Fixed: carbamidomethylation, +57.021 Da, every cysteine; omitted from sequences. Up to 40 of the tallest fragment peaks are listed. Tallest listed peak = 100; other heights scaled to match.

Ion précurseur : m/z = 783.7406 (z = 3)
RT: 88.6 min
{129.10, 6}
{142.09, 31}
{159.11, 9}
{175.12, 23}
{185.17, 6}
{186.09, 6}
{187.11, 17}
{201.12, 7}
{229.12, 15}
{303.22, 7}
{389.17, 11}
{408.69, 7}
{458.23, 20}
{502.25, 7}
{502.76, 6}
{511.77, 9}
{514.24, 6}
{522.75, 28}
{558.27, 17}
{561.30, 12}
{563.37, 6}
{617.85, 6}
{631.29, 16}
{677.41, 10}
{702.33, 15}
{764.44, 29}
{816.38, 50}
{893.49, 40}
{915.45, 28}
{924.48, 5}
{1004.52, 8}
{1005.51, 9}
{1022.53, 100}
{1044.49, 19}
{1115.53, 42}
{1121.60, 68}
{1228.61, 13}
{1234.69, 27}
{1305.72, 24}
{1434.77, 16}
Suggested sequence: TALTEADNVIAISPDDAAGHIVR
Confidence: weak
Measured neutral mass: 2348.200 Da
Peak identities: y(1)+ at 175.12, y(14)+ at 1434.77, b(7)+ at 702.33, b(8)+ at 816.38, b(9)+ at 915.45

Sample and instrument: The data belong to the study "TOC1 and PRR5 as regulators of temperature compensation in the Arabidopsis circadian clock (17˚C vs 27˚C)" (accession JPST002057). The sample originates from Arabidopsis thaliana. The study asks how the Arabidopsis circadian clock keeps a near-24 h period across ambient temperatures, focusing on the clock repressors TOC1 and PRR5 and their temperature-dependent ubiquitination and degradation by the E3 ligase LKP2. Proteins were proteolysed with trypsin. Acquisition: HCD on Orbitrap Exploris 480.